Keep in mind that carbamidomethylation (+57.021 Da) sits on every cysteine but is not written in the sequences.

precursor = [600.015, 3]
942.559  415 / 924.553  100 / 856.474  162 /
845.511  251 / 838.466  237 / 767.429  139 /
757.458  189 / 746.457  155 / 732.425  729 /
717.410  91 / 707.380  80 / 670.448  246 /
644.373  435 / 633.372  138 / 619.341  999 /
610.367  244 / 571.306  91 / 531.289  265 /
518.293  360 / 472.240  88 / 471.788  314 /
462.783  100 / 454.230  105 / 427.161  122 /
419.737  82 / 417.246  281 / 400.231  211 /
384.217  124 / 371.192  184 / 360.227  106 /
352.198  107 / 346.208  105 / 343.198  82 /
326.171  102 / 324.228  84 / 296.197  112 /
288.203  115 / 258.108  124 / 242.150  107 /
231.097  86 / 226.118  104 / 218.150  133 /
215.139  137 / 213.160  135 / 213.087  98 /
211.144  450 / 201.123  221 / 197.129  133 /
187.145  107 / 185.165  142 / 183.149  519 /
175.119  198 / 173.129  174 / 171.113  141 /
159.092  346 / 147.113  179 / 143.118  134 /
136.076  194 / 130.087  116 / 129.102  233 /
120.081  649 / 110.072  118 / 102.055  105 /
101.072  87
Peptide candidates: {"VTIQELTAPLLTTAQAK": "near certain, 99%"}
Bonds covered: 11 of 16
Protein's organism: Homo sapiens
Precursor neutral mass: 1797.023 Da
Order taken from the database: V1-T2, I3-E5, L6-A8
Ions assigned: {"147.113": "y1", "218.150": "y2", "346.208": "y3", "417.246": "y4", "518.293": "y5", "619.341": "y6", "732.425": "y7", "845.511": "y8", "942.559": "y9", "471.788": "y9(2+)", "201.123": "b2", "571.306": "b5", "856.474": "b8", "129.102": "y1-H2O", "130.087": "y1-NH3", "924.553": "y9-H2O", "462.783": "y9-H2O(2+)", "296.197": "b3-H2O", "767.429": "b7-H2O", "838.466": "b8-H2O", "173.129": "a2", "183.149": "int(PL-CO)", "187.145": "int(TI-CO)", "197.129": "int(TI-H2O)", "211.144": "int(PL)", "215.139": "int(TI)", "242.150": "int(IQ)", "258.108": "int(QE)", "324.228": "int(PLL)", "343.198": "int(TIQ)", "371.192": "int(IQE)", "472.240": "int(TIQE)", "101.072": "Imm-Q", "102.055": "Imm-E"}

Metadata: Origin (species): Homo sapiens. The sample: material: kidney tissue; method: LC-MS/MS, Q Exactive HF. Proteolytic enzyme: trypsin. Frag. method: HCD.